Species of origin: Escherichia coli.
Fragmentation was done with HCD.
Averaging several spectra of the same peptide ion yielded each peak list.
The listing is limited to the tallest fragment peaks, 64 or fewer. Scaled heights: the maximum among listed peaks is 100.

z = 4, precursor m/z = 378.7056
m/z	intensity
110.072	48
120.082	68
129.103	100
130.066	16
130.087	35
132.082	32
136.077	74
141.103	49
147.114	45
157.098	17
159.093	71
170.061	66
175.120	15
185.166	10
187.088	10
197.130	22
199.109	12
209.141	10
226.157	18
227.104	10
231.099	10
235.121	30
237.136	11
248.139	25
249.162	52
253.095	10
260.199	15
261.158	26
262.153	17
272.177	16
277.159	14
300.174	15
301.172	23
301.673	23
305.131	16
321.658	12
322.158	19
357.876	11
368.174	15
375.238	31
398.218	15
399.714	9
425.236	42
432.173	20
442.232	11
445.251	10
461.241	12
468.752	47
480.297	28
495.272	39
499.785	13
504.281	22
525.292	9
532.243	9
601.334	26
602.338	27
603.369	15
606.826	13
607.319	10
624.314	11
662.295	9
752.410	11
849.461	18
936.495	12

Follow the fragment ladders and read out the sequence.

The precursor is at m/z 378.7056, its charge is 4+, and its neutral mass is 1510.793 Da.

Series: y; read from: C-terminus; start: water plus a proton (19.018):
y1 147.114: +128.096 = K
y2 261.158: +114.044 = N
y3 398.218: +137.060 = H
y4 495.272: +97.054 = P
y5 624.314: +129.042 = E
y6 752.410: +128.096 = K
y7 849.461: +97.051 = P
y8 936.495: +87.034 = S
Spacing between the final y ion and MH+: 575.31 = an unassigned stretch

These steps get as far as <gap 575.31>SPKEPHNK, leaving the gaps open.

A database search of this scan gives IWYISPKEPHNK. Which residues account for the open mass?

The gap of 575.31 is IWYI, calculated 575.311.
Peptide mass: 1510.793 Da (calculated).

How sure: 99%
Matched peaks: {"immonium H": 110.072, "y1-H2O+": 129.103, "y1-NH3+": 130.087, "immonium Y": 136.077, "y1+": 147.114, "immonium W": 159.093, "y4++": 248.139, "y2+": 261.158, "a2+": 272.177, "b2+": 300.174, "y3+": 398.218, "y7++": 425.236, "int. SPKE": 442.232, "int. YISP": 461.241, "y8++": 468.752, "y4+": 495.272, "y9++": 525.292, "y10++": 606.826, "y10++ isotope": 607.319, "y5+": 624.314, "y6+": 752.410, "y7+": 849.461, "y8+": 936.495}